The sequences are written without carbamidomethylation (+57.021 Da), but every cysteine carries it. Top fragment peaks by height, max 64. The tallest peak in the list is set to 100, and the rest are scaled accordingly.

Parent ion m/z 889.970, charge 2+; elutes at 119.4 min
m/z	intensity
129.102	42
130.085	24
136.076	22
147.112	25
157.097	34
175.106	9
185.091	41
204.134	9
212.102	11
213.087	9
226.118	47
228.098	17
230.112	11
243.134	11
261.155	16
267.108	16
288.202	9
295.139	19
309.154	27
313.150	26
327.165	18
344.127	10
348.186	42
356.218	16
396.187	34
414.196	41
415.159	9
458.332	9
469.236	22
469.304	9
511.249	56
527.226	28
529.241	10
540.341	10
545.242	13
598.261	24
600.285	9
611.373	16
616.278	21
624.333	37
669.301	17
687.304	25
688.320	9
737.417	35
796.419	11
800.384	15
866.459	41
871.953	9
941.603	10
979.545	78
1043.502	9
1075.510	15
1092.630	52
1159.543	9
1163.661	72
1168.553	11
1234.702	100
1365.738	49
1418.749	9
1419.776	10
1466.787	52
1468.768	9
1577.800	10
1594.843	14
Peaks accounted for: 1234.702 y_11, 979.545 y_8, 1163.661 y_10, 511.249 y_4, 1466.787 y_13, 1092.630 y_9, 1365.738 y_12, 226.118 int PQ, 348.186 y_3, 129.102 y_1-H2O, 185.091 b_2, 866.459 y_7, 414.196 b_4, 624.333 y_5, 737.417 y_6, 396.187 b_4-H2O, 157.097 a_2, 527.226 b_5-H2O, 309.154 int PQT-H2O, 313.150 b_3, 147.112 y_1, 687.304 b_7, 598.261 b_6-H2O, 130.085 y_1-NH3, 136.076 imm Y, 616.278 b_6, 295.139 b_3-H2O, 327.165 int PQT, 669.301 b_7-H2O, 261.155 y_2, 356.218 int IIE, 800.384 b_8, 1594.843 y_14, 545.242 b_5, 212.102 int QT-H2O, 243.134 int IE, 230.112 int QT, 1577.800 y_14-NH3, 529.241 int PQTMA, 469.304 int IIEL
Ranked matches:
- SPQTMAAIIELLYSNK - 0.99
Modifications: none
Chemical formula: C79H131N19O25S
Explained intensity: 83%
Backbone bonds with an ion: 14 of 15
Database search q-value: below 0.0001
Neutral mass: 1777.925 Da
Stretches of unproven order: S1-P2

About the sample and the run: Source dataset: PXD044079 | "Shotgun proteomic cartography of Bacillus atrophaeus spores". The origin of the sample is Bacillus atrophaeus ATCC 9372. Recorded for this sample: strain: ATCC 9372; material: spores; extract: SDS-PAGE single band, trypsin digest. Enzyme: trypsin. Source instrument: Q Exactive HF.